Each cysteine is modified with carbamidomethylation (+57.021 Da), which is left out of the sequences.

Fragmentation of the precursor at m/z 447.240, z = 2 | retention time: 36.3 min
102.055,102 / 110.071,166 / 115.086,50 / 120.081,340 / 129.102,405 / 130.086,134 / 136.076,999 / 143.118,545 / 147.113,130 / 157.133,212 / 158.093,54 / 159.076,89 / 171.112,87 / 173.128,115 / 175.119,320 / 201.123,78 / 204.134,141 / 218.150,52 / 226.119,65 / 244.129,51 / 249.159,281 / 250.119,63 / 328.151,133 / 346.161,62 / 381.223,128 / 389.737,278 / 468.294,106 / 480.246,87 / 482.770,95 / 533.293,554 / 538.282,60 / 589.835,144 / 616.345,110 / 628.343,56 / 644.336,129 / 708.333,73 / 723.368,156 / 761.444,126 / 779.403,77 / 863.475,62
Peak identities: y1 +K at 147.11; y2 +G at 204.13; y4 +FE at 480.25; y6 +DK at 723.37; b2 +GI at 171.11; y1-H2O at 129.10; y1-NH3 at 130.09; a2 at 143.12; E immonium at 102.06; F immonium at 120.08
Potential peptides:
1. GIDKFEGK, 0.70

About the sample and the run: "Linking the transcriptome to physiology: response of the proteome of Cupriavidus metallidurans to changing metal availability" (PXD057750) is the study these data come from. This sample is of Cupriavidus metallidurans CH34 origin. Conditions of this sample: medium: Tris-buffered mineral salt medium with sodium gluconate. Proteolytic enzyme: trypsin. For these measurements the instrument was Orbitrap Exploris 480 and fragmentation was done by HCD.